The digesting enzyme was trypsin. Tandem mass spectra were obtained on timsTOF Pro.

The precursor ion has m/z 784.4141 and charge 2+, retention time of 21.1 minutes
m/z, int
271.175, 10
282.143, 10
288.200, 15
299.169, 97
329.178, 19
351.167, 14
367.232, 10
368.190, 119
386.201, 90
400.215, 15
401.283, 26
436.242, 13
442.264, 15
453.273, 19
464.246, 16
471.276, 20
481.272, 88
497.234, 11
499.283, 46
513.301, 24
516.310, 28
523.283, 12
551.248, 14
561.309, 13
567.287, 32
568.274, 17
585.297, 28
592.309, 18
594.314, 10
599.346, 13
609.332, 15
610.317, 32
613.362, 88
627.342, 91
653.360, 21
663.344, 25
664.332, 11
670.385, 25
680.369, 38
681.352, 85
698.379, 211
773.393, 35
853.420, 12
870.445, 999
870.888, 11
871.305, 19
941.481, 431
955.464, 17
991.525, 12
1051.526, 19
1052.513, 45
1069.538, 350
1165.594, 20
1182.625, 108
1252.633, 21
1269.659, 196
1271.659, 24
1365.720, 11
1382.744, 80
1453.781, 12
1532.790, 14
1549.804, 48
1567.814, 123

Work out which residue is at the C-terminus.
Arginine, i.e. R.

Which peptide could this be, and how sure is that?
1. NALSLQAPC[Carbamidomethyl]PDIIR [99%]

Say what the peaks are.
y2+ (288.20), y3+ (401.28), y4+ (516.31), y5+ (613.36), y6+ (773.39), y7+ (870.45), y8+ (941.48), y9+ (1069.54), y10+ (1182.63), y11+ (1269.66), y12+ (1382.74), y13+ (1453.78), b3+ (299.17), b4+ (386.20), b5+ (499.28), b6+ (627.34), b7+ (698.38), b9+ (955.46), b10+ (1052.51), y7-NH3+ (853.42), y9-H2O+ (1051.53), y10-NH3+ (1165.59), y11-NH3+ (1252.63), y12-NH3+ (1365.72), b3-NH3+ (282.14), b4-H2O+ (368.19), b5-H2O+ (481.27), b6-H2O+ (609.33), b6-NH3+ (610.32), b7-H2O+ (680.37), b7-NH3+ (681.35), a3+ (271.18), a6+ (599.35), a7+ (670.39), prec+ (1567.81), SLQ internal (329.18), SLQA internal (400.22), LSLQ internal (442.26)

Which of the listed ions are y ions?
y2, y3, y4, y5, y6, y7, y8, y9, y10, y11, y12 and y13.